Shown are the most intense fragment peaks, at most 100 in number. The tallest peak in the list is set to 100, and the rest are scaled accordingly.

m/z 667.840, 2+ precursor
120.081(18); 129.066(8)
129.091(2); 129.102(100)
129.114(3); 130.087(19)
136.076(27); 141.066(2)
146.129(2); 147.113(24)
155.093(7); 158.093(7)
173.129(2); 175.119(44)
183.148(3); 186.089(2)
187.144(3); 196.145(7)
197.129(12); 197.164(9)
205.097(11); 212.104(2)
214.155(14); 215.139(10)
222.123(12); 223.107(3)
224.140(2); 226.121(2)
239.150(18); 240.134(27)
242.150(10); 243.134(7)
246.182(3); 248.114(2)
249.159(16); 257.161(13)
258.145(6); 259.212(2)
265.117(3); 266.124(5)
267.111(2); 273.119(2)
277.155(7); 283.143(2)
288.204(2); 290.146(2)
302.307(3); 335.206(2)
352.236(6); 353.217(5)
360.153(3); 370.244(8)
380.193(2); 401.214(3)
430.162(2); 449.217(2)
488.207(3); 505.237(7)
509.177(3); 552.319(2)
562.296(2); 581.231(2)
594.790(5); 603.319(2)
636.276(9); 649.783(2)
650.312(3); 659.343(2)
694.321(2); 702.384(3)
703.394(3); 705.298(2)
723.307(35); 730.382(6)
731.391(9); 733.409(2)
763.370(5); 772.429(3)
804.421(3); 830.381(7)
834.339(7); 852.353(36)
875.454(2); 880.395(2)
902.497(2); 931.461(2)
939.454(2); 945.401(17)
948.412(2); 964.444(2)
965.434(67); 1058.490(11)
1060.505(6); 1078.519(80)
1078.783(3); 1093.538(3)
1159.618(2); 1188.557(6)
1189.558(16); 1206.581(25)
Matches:
- KQILESMQSDR | 0.99
Calculated monoisotopic mass: 1333.6660 Da
Bonds covered: 9 of 10
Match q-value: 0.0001
Protein match: Golgin subfamily A member 2 (Golga2, Q921M4)
Position in protein: 522-532
Species: Mus musculus
Precursor neutral mass: 1333.665 Da
Residues whose order the peaks leave open: Q8-S9
Annotation: imm. R (129.114), y1-NH3 (158.093), y1 (175.119), int(QI-CO) (214.155), int(LE-CO) (215.139), b2-H2O (239.150), b2-NH3 (240.134), int(QI) (242.150), int(LE) (243.134), b2 (257.161), y2-NH3 (273.119), y2 (290.146), b3-H2O (352.236), b3-NH3 (353.217), y3-NH3 (360.153), b3 (370.244), y4-NH3 (488.207), y4 (505.237), y10-H2O++ (594.790), y5 (636.276), y6-H2O (705.298), y6 (723.307), y7-H2O (834.339), y7 (852.353), y8-NH3 (948.412), y8 (965.434), y9-H2O (1060.505), y9 (1078.519), y10-H2O (1188.557), y10-NH3 (1189.558), y10 (1206.581)

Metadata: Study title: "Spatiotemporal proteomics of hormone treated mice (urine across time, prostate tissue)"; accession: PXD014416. The sample material stems from Mus musculus. Recorded for this sample: material: prostate; treatment: untreated; time: 8 weeks. Cleaved with trypsin. The spectra come from Q Exactive, and fragmentation was by HCD.